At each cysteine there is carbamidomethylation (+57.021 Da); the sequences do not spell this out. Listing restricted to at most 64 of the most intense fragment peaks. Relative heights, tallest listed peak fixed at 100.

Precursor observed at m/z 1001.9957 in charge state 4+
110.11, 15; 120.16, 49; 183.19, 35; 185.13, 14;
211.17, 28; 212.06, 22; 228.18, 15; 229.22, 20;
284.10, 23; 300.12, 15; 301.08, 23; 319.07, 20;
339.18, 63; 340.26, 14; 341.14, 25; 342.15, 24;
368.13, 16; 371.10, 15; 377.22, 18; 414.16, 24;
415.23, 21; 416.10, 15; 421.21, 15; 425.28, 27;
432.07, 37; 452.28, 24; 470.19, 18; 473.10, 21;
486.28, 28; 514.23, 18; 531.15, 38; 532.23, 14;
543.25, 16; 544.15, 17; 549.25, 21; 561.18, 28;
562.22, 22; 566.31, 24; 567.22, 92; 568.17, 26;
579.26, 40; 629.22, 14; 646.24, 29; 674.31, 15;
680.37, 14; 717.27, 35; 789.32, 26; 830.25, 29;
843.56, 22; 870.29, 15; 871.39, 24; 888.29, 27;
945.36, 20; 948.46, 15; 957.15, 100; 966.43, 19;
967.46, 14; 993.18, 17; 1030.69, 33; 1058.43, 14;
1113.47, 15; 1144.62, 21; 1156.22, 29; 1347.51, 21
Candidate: TTNDM[+15.9949]PIVDPNGFDALDLFPLQINPHFTNALPEGHK (confidence 90%)
Formula: C180H270N46O56S; Calculated monoisotopic mass: 4003.9415 Da; Mass error: +3.1 ppm; Backbone bonds with an ion: 15 of 35; Measured neutral mass: 4003.954 Da; Order not fixed by the main ion series: T1-D4, P6-I7, D9-L16, D17-L18, P20-N24, P25-H26, T28-A30, H35-K36
Peak annotations: imm H at 110.11, imm F at 120.16, b2-18 at 185.13, y2 at 284.10, b3-17 at 300.12, y3 at 341.14, b4-18 at 414.16, b4 at 432.07, y4 at 470.19, y5-18 at 549.25, b5-18 at 561.18, y5 at 567.22, y5 iso1 at 568.17, b5 at 579.26, y12(2+) at 674.31, y6 at 680.37, b7 at 789.32, b8-18 at 870.29, b8-17 at 871.39, b8 at 888.29, y9-18 at 948.46, y17(2+) at 957.15, y9 at 966.43, y9 iso1 at 967.46, y18(2+) at 1030.69, y10 at 1113.47, y20(2+) at 1144.62, y12 at 1347.51

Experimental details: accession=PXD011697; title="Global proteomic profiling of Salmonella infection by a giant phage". Species of origin: Salmonella phage SPN3US. The sample: material: cells; medium: M9CA medium with glucose. Digestion was done with trypsin. Instrument used: Orbitrap Fusion Lumos. The fragment scans are low resolution (about ±0.5 m/z).